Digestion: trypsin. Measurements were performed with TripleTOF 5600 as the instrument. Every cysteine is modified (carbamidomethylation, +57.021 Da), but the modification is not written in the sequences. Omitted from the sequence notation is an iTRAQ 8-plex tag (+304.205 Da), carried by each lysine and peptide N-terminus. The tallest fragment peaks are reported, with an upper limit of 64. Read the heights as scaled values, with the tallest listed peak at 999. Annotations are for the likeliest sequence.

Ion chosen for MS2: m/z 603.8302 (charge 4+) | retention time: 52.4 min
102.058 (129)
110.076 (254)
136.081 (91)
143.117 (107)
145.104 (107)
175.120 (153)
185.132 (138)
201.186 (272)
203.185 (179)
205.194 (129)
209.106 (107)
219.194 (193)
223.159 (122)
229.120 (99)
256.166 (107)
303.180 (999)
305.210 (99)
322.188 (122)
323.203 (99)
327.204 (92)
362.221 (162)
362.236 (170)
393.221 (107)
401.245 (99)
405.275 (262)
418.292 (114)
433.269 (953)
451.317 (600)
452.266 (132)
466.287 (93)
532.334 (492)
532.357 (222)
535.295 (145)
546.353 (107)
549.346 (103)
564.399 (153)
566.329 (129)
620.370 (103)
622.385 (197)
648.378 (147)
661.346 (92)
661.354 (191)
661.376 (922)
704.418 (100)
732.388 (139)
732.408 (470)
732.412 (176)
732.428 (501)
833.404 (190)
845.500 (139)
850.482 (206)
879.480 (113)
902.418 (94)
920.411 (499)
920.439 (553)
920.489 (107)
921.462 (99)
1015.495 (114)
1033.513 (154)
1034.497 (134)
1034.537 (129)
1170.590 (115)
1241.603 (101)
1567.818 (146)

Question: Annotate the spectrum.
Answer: 175.120: y1+ | 256.166: internal-ALA | 303.180: y2+ | 305.210: cleaved tag | 322.188: internal-LAH | 362.236: b1+ | 393.221: internal-ALAH | 405.275: a2+ | 433.269: b2+ | 532.334: b3+ | 661.376: b4+ | 704.418: a5+ | 732.412: b5+ | 833.404: y8+ | 845.500: b6+ | 902.418: y9-H2O+ | 920.439: y9+ | 1033.513: y10+ | 1170.590: y11+ | 1241.603: y12+ | 1567.818: y16+

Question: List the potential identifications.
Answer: GAVEALAAALAHISGATSVDQR
Posterior probability: 0.99

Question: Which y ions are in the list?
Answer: y1, y2, y8, y9, y10, y11, y12 and y16.

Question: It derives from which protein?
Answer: RNA helicase (DDX21, A0ABI7Y3M1), residues 618 to 639.

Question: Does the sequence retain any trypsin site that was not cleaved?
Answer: Zero.